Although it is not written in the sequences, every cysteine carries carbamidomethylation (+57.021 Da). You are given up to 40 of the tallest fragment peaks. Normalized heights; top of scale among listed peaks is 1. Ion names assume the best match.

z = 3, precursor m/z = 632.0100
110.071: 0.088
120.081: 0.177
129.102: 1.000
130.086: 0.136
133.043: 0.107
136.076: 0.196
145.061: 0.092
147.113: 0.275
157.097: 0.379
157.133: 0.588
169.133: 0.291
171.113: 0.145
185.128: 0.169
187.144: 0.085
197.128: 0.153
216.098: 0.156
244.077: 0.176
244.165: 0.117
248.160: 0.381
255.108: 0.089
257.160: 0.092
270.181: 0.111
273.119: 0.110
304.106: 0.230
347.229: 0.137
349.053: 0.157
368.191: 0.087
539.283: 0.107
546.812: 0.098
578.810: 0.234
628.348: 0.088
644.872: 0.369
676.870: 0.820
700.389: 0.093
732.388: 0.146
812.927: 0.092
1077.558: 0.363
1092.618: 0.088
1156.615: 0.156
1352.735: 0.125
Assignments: 110.071 = H immonium | 129.102 = a2 | 130.086 = y1-NH3 | 145.061 = internal-GS | 147.113 = y1 | 157.097 = b2 | 169.133 = internal-PV-CO | 171.113 = internal-LG | 197.128 = internal-PV | 216.098 = internal-SQ | 248.160 = y2 | 255.108 = internal-GSQ-H2O | 270.181 = b3 | 273.119 = internal-GSQ | 347.229 = y3 | 546.812 = y11-CH4SO^2 | 578.810 = y11^2 | 628.348 = y12^2 | 644.872 = y13-CH4SO^2 | 676.870 = y13^2 | 732.388 = y14-NH3^2 | 812.927 = y16^2 | 1092.618 = y11-CH4SO | 1156.615 = y11 | 1352.735 = y13
Plausible peptides:
1. GVLGSQPVGGQAHM[+15.9949]VLVTK (fairly confident)
Modified residues: oxidation on M14 | Elemental formula: C82H140N24O25S | Monoisotopic mass: 1893.0142 Da | Explained intensity: 68% | Bond coverage: 8 of 18 | Protein: Vitamin K-dependent protein Z (PROZ, P22891) | Precursor neutral mass: 1893.008 Da | Order taken from the database: G1-V2, G4-Q6, G9-L16

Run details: The origin of the sample is Homo sapiens. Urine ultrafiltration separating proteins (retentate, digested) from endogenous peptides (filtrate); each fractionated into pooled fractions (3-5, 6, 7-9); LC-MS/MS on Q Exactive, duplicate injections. Sample conditions: material: urine; clinical group: healthy; extract: protein fraction (ultrafiltration retentate, digested); fraction: fraction 6; method: LC-MS/MS, Q Exactive. The fragmentation method was HCD.